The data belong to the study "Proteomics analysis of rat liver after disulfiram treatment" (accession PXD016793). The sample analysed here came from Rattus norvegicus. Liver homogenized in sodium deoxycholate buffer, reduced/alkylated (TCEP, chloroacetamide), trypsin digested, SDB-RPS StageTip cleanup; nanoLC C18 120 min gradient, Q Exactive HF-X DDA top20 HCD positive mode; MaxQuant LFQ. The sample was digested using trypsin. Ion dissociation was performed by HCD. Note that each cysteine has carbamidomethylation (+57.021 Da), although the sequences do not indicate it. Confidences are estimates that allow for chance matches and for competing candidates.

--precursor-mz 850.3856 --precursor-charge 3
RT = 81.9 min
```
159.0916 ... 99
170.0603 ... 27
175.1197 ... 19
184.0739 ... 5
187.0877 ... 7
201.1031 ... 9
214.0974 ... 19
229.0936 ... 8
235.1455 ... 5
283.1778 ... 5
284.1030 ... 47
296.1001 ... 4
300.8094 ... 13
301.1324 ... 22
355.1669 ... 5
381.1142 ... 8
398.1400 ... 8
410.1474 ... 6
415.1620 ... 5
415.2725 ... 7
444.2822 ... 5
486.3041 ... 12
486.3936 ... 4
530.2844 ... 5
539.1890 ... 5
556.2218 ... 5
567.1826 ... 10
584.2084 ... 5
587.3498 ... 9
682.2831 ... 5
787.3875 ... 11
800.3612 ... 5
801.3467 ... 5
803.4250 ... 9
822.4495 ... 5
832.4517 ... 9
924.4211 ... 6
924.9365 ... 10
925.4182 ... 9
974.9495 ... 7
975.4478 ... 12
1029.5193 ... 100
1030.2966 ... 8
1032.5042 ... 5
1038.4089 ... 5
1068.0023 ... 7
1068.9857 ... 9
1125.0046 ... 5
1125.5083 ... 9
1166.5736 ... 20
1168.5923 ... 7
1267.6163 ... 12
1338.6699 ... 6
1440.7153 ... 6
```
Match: WNNGETFTCTATHPESETPLTR (near certain)
Molecular formula: C108H161N31O39S; Calculated mass: 2548.1289 Da; Mass error: +2.4 ppm; Bonds covered: 13 of 21; Protein match: BWK3 (Q5VLR6); Neutral mass: 2548.135 Da
Annotated peaks:
mz,ion
1029.5193,y9
159.0916,imm(W)
284.1030,b2-NH3
301.1324,b2
1166.5736,y10
175.1197,y1
975.4478,y17++ iso1
486.3041,y4
1267.6163,y11
803.4250,y7
1125.5083,y20++ iso1
587.3498,y5
229.0936,int NN
398.1400,b3-NH3
974.9495,y17++
1068.0023,y19++
924.4211,y16++
1338.6699,y12
800.3612,y14++
235.1455,y4-NH3++
1125.0046,y20++
584.2084,b5-NH3